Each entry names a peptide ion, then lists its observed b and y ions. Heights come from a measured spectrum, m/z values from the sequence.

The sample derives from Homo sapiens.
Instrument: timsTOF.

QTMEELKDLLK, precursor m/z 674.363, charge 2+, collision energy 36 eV
260.197[37] y2
361.154[35] b3
373.281[31] y3
488.308[45] y4
616.403[100] y5
619.239[26] b5
729.487[22] y6
858.529[37] y7
860.418[19] b7
975.445[15] b8
987.572[41] y8
1088.529[39] b9
1118.613[17] y9
1201.613[54] b10
1219.660[36] y10

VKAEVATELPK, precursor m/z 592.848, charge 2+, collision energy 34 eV
587.340[77] y5
658.377[100] y6
757.445[52] y7
828.446[53] b8
886.488[58] y8
941.530[22] b9
957.525[76] y9
1085.620[40] y10

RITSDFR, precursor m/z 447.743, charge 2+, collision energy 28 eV
322.187[77] y2
371.240[6] b3
437.214[5] y3
458.272[10] b4
524.246[7] y4
573.299[100] b5
625.294[11] y5
720.367[18] b6
738.378[15] y6

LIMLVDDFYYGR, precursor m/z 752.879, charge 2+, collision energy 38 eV
227.175[64] b2
232.140[30] y2
358.216[27] b3
395.204[12] y3
471.300[33] b4
558.267[19] y4
570.368[26] b5
705.336[51] y5
800.422[32] b7
820.362[46] y6
935.389[66] y7
1034.458[100] y8
1147.542[29] y9
1278.582[34] y10

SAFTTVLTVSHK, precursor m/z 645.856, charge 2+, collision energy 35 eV
306.145[67] b3
371.204[37] y3
407.193[64] b4
470.272[71] y4
508.240[94] b5
571.320[51] y5
607.309[42] b6
684.404[100] y6
720.393[92] b7
783.472[30] y7
821.440[55] b8
884.520[36] y8
920.509[28] b9
985.568[39] y9
1132.636[53] y10

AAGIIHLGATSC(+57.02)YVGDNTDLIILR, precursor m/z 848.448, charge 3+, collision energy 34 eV
288.203[15] y2
313.187[23] b4
401.287[32] y3
426.271[11] b5
514.371[13] y4
536.803[14] y9++
563.330[16] b6
565.314[20] y10++
576.795[27] b12++
614.848[29] y11++
627.455[16] y5
658.327[24] b13++
676.414[13] b7
696.380[27] y12++
707.861[23] b14++
733.436[10] b8
736.372[25] b15++
742.482[18] y6
776.395[26] y13++
793.885[18] b16++
804.473[10] b9
819.911[12] y14++
843.530[14] y7
850.907[20] b17++
870.435[9] y15++
901.431[9] b18++
905.520[28] b10
957.573[14] y8
958.944[10] b19++
992.552[18] b11
1015.486[28] b20++
1059.536[100] y19++
1072.028[25] b21++
1072.600[27] y9
1116.078[18] y20++
1129.621[26] y10
1152.583[26] b12
1201.131[18] y22++
1228.690[7] y11
1315.646[13] b13
1391.753[11] y12
1414.715[26] b14

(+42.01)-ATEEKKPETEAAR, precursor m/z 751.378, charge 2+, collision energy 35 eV
317.193[65] y3
446.236[33] y4
473.188[58] b4
547.283[35] y5
601.283[25] b5
676.326[34] y6
729.378[34] b6
773.379[100] y7
826.430[16] b7
901.474[53] y8
955.473[29] b8
1029.569[28] y9
1056.521[28] b9
1158.611[74] y10

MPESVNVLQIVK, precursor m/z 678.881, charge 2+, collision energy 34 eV
358.143[79] b3
359.265[27] y3
487.324[53] y4
544.244[63] b5
600.408[100] y5
813.519[48] y7
870.439[55] b8
912.588[58] y8
998.498[33] b9
999.620[69] y9
1128.662[63] y10
1225.715[31] y11